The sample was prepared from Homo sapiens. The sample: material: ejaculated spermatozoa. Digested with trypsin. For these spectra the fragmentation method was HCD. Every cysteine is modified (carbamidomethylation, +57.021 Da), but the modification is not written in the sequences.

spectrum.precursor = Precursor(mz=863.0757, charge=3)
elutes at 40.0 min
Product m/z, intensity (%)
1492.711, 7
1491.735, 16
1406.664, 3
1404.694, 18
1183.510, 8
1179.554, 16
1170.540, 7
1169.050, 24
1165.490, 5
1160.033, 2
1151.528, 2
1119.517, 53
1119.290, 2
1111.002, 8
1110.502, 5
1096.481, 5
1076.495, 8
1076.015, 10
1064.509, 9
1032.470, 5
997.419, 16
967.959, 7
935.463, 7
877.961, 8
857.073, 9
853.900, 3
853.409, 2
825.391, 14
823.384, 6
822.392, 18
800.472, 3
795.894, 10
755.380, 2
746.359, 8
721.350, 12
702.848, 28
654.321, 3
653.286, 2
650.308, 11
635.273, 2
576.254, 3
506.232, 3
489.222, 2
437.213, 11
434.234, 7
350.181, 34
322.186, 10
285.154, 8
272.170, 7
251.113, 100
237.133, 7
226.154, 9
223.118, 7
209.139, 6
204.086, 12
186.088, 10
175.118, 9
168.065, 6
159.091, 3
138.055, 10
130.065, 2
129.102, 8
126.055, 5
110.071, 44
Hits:
- [+42.0106]-AHVSSETQDVSPKDELTASEASTR | 0.99
Molecular formula: C105H171N31O45; Theoretical neutral mass: 2586.2045 Da; Cleavages seen: 19 of 23; From protein: Heat shock transcription factor, Y-linked (HSFY1, Q96LI6); Residues: 2-25; Taxon: Homo sapiens
Labelled peaks: 175.118 y1, 434.234 y4, 650.308 y6, 721.350 y7, 822.392 y8, 935.463 y9, 1064.509 y10, 1179.554 y11, 654.321 y12++, 1404.694 y13, 702.848 y13++, 1491.735 y14, 746.359 y14++, 795.894 y15++, 853.409 y16++, 967.959 y18++, 1032.470 y19++, 1076.015 y20++, 1119.517 y21++, 1169.050 y22++, 825.391 y23+++, 251.113 b2, 350.181 b3, 437.213 b4, 653.286 b6, 997.419 b9, 1096.481 b10, 1183.510 b11, 1110.502 y21-H2O++, 1111.002 y21-NH3++, 1160.033 y22-H2O++, 506.232 b5-H2O, 635.273 b6-H2O, 1165.490 b11-H2O, 223.118 a2, 322.186 a3, 857.073 precursor-H2O+++, 209.139 int HV-CO, 226.154 int PK, 237.133 int HV, 110.071 imm. H